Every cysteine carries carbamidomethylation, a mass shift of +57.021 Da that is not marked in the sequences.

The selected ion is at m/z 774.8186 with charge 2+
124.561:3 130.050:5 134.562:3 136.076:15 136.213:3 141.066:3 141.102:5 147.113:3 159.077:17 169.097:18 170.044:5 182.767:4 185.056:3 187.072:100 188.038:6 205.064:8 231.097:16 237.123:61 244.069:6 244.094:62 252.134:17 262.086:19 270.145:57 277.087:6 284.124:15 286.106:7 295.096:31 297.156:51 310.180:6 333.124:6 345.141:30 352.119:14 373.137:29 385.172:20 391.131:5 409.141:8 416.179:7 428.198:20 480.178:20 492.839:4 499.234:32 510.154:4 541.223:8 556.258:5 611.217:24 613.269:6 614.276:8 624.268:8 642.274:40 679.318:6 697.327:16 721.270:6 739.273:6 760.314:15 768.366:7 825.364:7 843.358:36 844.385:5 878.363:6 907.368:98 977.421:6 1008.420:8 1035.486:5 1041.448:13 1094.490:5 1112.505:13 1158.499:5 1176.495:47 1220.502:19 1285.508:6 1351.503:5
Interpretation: DAGEPATPAQMAGGM[Oxidation]E [99%]
Formula: C61H97N17O26S2
Theoretical neutral mass: 1547.6232 Da
Backbone bonds with an ion: 11 of 15
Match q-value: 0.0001
Source protein: T-complex protein 1 subunit gamma (LOC113503333, A0A7E5WJN2)
Residues: 526-541
Observed mass: 1547.623 Da
Assignments: 130.050: y1-H2O, 141.102: int PA-CO, 159.077: a2, 169.097: int PA, 187.072: b2, 205.064: int GM[Oxidation], 231.097: y2-CH4SO, 244.094: b3, 252.134: int PAT-H2O, 262.086: int GGM[Oxidation], 270.145: int PAT, 277.087: y2-H2O, 284.124: int GEP, 295.096: y2, 297.156: int PAQ, 333.124: int AGGM[Oxidation], 345.141: a4, 352.119: y3, 373.137: b4, 391.131: y4-H2O, 409.141: y4, 416.179: y5-CH4SO, 428.198: int PAQM, 480.178: y5, 499.234: int PAQMA, 541.223: b6, 556.258: int PAQMAG, 611.217: y6, 614.276: a7, 624.268: b7-H2O, 642.274: b7, 721.270: y7-H2O, 739.273: y7, 907.368: y9, 1008.420: y10, 1112.505: y12-CH4SO, 1158.499: y12-H2O, 1176.495: y12

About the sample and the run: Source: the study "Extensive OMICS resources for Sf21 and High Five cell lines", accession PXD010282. Species in the dataset: Spodoptera frugiperda and Trichoplusia ni. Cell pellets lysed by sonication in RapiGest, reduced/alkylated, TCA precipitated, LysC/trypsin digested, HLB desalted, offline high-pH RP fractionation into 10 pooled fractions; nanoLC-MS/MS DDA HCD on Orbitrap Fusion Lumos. Protease: trypsin. Fragments with a clear isotope pattern were recalculated as singly charged ions.